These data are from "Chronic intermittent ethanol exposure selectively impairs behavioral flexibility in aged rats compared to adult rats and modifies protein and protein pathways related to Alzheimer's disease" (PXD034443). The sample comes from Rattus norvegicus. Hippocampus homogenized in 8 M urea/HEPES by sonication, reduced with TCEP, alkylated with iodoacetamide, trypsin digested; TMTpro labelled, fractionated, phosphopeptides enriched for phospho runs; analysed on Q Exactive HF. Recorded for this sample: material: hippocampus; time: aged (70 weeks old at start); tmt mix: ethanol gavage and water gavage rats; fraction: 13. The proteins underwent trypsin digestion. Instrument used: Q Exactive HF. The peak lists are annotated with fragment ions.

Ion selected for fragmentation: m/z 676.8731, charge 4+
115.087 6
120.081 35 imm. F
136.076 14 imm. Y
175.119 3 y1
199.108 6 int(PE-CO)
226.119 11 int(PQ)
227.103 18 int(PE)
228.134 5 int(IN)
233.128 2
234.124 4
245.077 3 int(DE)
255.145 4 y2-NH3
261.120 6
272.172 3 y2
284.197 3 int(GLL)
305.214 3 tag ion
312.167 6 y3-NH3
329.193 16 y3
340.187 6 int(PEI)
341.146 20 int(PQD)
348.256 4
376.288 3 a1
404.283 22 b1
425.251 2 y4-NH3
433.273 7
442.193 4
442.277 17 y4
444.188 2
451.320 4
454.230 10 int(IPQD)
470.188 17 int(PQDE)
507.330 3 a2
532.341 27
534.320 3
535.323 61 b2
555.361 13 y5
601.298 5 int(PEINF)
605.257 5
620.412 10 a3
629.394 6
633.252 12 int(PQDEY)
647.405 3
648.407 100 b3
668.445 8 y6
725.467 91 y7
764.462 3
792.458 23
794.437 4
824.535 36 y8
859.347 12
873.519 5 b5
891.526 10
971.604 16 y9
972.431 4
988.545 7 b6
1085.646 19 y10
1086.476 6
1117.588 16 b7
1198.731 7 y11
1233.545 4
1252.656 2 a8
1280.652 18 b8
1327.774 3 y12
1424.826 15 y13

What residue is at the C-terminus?
Arginine, written R.

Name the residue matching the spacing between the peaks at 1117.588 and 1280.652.
The separation is 163.064, consistent with tyrosine (Y) at residue mass 163.063.

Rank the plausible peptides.
(tmtpro)-VMIPQDEYPEINFVGLLIGPR (0.99)

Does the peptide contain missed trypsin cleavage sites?
No site was missed.

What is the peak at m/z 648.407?
m/z 648.407 is due to b3, that is, the first 3 residues (VMI), charge 1+.

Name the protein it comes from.
Splicing factor 1 (Sf1, F1LM37), residues 142 to 162 (shared; other genes: 1).

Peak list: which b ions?
b1, b2, b3, b5, b6, b7 and b8.